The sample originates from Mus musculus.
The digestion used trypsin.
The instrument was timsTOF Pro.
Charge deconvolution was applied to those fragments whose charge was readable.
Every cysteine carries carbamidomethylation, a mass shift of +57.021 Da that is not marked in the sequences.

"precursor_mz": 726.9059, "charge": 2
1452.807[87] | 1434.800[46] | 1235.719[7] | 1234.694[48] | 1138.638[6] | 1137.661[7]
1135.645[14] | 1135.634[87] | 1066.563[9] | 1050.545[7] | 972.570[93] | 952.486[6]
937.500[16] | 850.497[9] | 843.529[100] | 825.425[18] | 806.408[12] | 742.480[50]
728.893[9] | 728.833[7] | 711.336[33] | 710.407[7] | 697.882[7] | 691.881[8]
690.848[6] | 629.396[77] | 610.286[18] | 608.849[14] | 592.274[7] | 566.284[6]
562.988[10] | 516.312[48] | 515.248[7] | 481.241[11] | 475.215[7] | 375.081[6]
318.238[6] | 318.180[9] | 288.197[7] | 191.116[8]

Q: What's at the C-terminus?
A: Arginine, i.e. R.

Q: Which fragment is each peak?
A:
ion	m/z
y4	516.31
y5	629.40
y6	742.48
y7	843.53
y8	972.57
y9	1135.63
y10	1234.69
b3	318.18
b4	481.24
b5	610.29
b6	711.34
b8	937.50
y10-H2O^2	608.85
b5-H2O	592.27
b7-H2O	806.41
a2	191.12
precursor	1452.81

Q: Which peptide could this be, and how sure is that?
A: AFVYETLIEVIR (prob. 0.99)

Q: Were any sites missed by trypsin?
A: Missed sites: 0.

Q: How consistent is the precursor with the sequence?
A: Theoretical m/z = 726.9085, thus error = -3.6 ppm.

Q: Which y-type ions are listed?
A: y4, y5, y6, y7, y8, y9 and y10.

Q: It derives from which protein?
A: Low-density lipoprotein receptor-related protein 2 (Lrp2, A2ARV4), residues 2165 to 2176.